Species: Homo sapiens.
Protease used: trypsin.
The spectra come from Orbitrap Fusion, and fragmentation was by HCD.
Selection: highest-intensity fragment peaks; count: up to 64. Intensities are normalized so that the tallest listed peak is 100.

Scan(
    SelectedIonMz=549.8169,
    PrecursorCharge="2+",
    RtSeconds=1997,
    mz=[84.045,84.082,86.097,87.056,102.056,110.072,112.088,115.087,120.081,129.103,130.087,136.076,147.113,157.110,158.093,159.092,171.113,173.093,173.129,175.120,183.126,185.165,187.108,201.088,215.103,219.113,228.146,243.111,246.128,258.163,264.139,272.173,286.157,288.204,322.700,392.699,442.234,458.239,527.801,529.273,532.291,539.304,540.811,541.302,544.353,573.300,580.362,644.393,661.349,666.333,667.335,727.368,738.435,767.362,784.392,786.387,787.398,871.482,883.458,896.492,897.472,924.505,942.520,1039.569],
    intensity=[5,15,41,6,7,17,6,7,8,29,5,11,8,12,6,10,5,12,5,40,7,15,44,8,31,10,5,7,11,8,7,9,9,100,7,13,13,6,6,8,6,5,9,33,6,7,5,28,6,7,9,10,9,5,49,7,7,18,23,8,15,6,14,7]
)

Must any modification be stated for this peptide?
No modifications to list.

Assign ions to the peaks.
imm. L/I (86.10), imm. R-NH3 (112.09), y1-H2O (157.11), y1-NH3 (158.09), imm. W (159.09), y1 (175.12), b2 (228.15), prec-H2O++ (540.81), prec-NH3++ (541.30), b6 (580.36), y6 (661.35), b8 (738.44), y8 (871.48), b9 (924.51), y9 (942.52)

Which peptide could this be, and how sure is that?
RAPLAAGTWR - 0.99

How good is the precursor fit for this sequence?
theoretical_mz=549.8120; error=+8.9 ppm.

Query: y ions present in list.
y1, y6, y8 and y9.